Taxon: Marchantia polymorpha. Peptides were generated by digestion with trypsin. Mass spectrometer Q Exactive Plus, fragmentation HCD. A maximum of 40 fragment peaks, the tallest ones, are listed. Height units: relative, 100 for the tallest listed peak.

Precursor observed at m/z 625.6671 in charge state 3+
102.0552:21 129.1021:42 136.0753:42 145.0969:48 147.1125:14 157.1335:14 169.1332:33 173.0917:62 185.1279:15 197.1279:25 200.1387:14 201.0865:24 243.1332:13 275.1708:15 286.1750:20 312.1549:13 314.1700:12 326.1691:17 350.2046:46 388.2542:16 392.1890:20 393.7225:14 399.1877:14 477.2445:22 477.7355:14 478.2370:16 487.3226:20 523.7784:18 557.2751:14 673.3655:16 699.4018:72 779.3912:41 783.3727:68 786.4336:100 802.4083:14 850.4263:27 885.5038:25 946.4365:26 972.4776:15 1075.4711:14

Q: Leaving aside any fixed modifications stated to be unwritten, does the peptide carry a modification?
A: None to report.

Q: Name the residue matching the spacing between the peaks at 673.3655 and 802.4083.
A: The match is glutamate (E): gap 129.0428, residue mass 129.0426.

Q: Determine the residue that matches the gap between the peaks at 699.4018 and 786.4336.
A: The gap comes to 87.0318. The residue that fits is serine (S), residue mass 87.0320.

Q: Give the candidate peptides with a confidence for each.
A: AKNYPVESTVSPDVLQK (very strong)

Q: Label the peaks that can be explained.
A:
* 147.1125 = y1
* 275.1708 = y2
* 388.2542 = y3
* 487.3226 = y4
* 699.4018 = y6
* 350.2046 = y6++
* 786.4336 = y7
* 393.7225 = y7++
* 885.5038 = y8
* 200.1387 = b2
* 477.2445 = b4
* 673.3655 = b6
* 802.4083 = b7
* 129.1021 = y1-H2O
* 557.2751 = b5-NH3
* 972.4776 = b9-H2O
* 169.1332 = int(PV-CO)
* 197.1279 = int(PV)
* 312.1549 = int(PDV)
* 326.1691 = int(PVE)
* 399.1877 = int(VSPD)
* 102.0552 = immonium E
* 136.0753 = immonium Y

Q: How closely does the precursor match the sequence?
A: theoretical_mz=625.6668; error=+0.5 ppm.